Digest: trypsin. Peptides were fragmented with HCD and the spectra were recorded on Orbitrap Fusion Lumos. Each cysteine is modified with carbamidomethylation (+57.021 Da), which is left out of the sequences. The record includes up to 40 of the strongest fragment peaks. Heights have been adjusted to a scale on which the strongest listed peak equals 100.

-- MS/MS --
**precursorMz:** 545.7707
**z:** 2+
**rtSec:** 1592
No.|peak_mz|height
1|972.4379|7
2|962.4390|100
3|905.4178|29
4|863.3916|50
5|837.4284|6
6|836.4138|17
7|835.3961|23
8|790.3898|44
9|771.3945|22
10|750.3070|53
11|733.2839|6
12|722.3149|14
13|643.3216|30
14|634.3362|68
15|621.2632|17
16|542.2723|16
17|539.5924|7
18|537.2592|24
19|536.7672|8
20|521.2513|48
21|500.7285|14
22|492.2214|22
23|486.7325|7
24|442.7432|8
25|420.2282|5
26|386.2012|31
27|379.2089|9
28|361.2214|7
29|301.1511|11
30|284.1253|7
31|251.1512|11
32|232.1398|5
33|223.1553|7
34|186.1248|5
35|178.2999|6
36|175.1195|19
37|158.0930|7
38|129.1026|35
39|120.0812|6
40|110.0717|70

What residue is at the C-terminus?
It is arginine (R).

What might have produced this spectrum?
KGN(+0.98)FTYFGR (confident, 99%)

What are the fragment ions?
175.1195 y1 +R; 232.1398 y2 +G; 379.2089 y3 +F; 542.2723 y4 +Y; 643.3216 y5 +T; 790.3898 y6 +F; 905.4178 y7 +N(+0.98); 962.4390 y8 +G; 186.1248 b2 +KG; 301.1511 b3 +N(+0.98); 158.0930 y1-NH3; 284.1253 b3-NH3; 536.7672 precursor-H2O 2+; 537.2592 precursor-NH3 2+; 120.0812 immonium F